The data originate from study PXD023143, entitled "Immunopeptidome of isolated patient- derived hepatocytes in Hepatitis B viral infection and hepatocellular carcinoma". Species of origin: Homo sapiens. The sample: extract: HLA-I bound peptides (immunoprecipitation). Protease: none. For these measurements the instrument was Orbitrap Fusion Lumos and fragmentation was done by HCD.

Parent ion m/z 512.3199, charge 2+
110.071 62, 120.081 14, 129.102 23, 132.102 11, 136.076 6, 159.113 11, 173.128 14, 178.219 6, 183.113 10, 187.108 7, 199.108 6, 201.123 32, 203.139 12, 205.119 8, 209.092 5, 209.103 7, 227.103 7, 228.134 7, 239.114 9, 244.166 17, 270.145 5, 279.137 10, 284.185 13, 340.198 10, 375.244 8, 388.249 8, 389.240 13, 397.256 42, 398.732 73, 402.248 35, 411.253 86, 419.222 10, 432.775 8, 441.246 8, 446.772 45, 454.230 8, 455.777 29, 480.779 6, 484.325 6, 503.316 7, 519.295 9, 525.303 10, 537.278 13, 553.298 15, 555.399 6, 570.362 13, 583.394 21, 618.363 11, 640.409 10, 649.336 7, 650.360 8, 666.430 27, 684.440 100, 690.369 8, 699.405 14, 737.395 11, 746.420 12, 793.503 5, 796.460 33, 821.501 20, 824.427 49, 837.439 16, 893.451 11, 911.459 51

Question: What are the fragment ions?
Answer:
132.102 → y1 +L
203.139 → y2 +A
340.198 → y3 +H
441.246 → y4 +T
484.325 → b4
583.394 → b5 +V
684.440 → b6 +T
821.501 → b7 +H
411.253 → b7++
446.772 → b8++ +A
666.430 → b6-H2O
402.248 → b7-H2O++
555.399 → a5
793.503 → a7
503.316 → prec-H2O++
110.071 → immonium H

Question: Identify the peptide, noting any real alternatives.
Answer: TRILVTHAL (secure, 99%)

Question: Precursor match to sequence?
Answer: The theoretical value, m/z 512.3191, yields a relative error of +1.5 ppm.